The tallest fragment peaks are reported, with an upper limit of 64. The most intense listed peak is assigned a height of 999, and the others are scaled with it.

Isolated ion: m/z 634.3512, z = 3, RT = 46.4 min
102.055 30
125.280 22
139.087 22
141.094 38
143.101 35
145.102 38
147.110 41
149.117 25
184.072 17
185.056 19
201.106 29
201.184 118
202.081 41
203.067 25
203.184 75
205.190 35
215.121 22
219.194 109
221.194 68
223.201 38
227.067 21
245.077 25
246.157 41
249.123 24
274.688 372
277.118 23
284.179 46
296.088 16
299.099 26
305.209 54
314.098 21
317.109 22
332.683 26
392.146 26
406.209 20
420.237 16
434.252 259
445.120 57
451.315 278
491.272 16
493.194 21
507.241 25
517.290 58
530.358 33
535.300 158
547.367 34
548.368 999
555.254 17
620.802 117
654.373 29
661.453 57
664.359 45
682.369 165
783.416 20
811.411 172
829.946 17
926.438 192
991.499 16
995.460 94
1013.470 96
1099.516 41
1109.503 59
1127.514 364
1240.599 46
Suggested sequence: [iTRAQ8plex]-ETFEDSNLLPK[iTRAQ8plex]
Est. probability: 99%
Next best: none
Mods: an iTRAQ 8-plex tag on the N-terminus and an iTRAQ 8-plex tag on K11; Theoretical neutral mass: 1900.0403 Da; Error: -4.5 ppm; Matched intensity: 77%; Backbone bonds with an ion: 10 of 10
Peak annotations: 102.055 imm(E), 184.072 internal-SN-H2O, 185.056 internal-DS-H2O, 202.081 internal-SN, 203.067 internal-DS, 227.067 internal-ED-H2O, 245.077 internal-ED, 249.123 internal-TF, 274.688 y2++, 277.118 internal-FE, 299.099 internal-DSN-H2O, 305.209 tag ion, 317.109 internal-DSN, 392.146 internal-FED, 434.252 b1+, 451.315 y1+, 493.194 internal-TFED, 517.290 b2-H2O+, 530.358 y2-H2O+, 535.300 b2+, 548.368 y2+, 654.373 a3+, 661.453 y3+, 664.359 b3-H2O+, 682.369 b3+, 783.416 a4+, 811.411 b4+, 926.438 b5+, 995.460 b6-H2O+, 1013.470 b6+, 1099.516 a7+, 1109.503 b7-H2O+, 1127.514 b7+, 1240.599 b8+

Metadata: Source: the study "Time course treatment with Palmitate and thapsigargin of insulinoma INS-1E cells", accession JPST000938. Sampled organism(s): Rattus rattus. Sample conditions: material: INS-1E insulinoma cells; strain: INS-1E. Digestion of the proteins employed trypsin. Tandem mass spectra were obtained on LTQ Orbitrap Velos by means of HCD fragmentation.